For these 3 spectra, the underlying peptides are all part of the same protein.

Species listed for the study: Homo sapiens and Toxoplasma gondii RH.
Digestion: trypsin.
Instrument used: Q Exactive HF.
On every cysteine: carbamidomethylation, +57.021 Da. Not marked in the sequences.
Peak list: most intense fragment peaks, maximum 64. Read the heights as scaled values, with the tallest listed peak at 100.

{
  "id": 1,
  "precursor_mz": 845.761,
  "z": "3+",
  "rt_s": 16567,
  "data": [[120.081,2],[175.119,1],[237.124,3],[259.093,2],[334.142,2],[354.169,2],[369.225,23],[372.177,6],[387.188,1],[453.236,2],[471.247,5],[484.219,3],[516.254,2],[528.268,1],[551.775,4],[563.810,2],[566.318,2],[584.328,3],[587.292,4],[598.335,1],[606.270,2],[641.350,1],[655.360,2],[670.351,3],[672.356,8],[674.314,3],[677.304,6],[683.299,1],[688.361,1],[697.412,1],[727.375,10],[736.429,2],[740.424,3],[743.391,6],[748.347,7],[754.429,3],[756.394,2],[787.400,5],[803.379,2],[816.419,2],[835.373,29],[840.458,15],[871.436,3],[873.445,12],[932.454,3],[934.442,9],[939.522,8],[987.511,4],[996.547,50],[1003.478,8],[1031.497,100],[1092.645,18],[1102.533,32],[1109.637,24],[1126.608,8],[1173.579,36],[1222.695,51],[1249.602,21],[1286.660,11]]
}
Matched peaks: 120.081 (imm F); 175.119 (y1); 334.142 (int. FDA); 387.188 (b4); 516.254 (y10++); 551.775 (b10++); 587.292 (b11++); 606.270 (y5); 677.304 (y6); 743.391 (b7); 748.347 (y7); 835.373 (y8); 840.458 (b8); 934.442 (y9); 987.511 (b9); 1031.497 (y10); 1102.533 (b10); 1173.579 (b11); 1249.602 (y12); 1286.660 (b12)
Likeliest peptide: AVESLKDPFDALFAPVSAACAAER
Chance of being right: 99%

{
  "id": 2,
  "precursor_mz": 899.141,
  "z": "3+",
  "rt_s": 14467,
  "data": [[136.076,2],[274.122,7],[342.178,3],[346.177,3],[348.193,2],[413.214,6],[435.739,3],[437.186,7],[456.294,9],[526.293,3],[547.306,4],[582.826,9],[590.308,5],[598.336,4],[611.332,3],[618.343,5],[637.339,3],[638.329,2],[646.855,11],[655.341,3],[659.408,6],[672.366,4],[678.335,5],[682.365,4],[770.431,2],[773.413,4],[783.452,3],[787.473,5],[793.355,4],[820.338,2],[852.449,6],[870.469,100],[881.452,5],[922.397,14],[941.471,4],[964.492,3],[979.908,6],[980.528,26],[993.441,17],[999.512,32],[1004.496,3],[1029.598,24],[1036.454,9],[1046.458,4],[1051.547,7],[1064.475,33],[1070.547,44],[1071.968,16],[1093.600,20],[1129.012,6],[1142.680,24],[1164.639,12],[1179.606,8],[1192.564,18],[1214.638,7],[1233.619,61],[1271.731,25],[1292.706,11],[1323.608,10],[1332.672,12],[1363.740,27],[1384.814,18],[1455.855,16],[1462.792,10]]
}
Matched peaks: 136.076 (imm Y); 348.193 (b6++); 435.739 (y8++); 456.294 (y4); 547.306 (b10++); 582.826 (b11++); 598.336 (b5); 618.343 (b12++); 646.855 (b13++); 655.341 (y6-NH3); 672.366 (y6); 682.365 (b14++); 773.413 (y7); 852.449 (y8-H2O); 870.469 (y8); 881.452 (b8); 980.528 (b9); 999.512 (y9); 1070.547 (y10); 1093.600 (b10); 1164.639 (b11); 1233.619 (y11); 1292.706 (b13); 1332.672 (y12); 1363.740 (b14); 1462.792 (b15)
Likeliest peptide: LSIFHPADVLAAGAVYAEPTSEPLAR
Chance of being right: 99%
Likely interfering peptide: LCYIALDFDEEMKAAEDSSDIEK [z=3] - 274.122 (b2); 437.186 (b3); 678.335 (y6); 793.355 (y7); 922.397 (y8); 993.441 (y9); 1064.475 (y10); 1192.564 (y11); 1323.608 (y12)

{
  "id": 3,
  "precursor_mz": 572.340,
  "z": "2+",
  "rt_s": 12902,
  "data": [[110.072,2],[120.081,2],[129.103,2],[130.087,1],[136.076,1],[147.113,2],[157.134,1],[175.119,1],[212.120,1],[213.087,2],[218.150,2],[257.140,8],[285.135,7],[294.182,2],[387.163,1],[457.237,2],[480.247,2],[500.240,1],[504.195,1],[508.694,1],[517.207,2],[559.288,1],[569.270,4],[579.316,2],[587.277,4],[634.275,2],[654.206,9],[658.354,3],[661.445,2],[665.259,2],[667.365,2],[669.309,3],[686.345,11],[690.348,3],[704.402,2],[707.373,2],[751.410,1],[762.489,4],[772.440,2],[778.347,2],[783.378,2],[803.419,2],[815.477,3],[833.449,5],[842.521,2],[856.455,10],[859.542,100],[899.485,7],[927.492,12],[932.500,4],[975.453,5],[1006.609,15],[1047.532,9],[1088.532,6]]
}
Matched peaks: 110.072 (imm H); 120.081 (imm F); 175.119 (y1); 257.140 (a2); 285.135 (b2); 661.445 (y5); 762.489 (y6); 842.521 (y7-NH3); 859.542 (y7); 1006.609 (y8)
Likeliest peptide: HFPTLFLLR
Chance of being right: 99%

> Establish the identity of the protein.
Nrap protein (BN1205_040570, A0A125YV53, Toxoplasma gondii).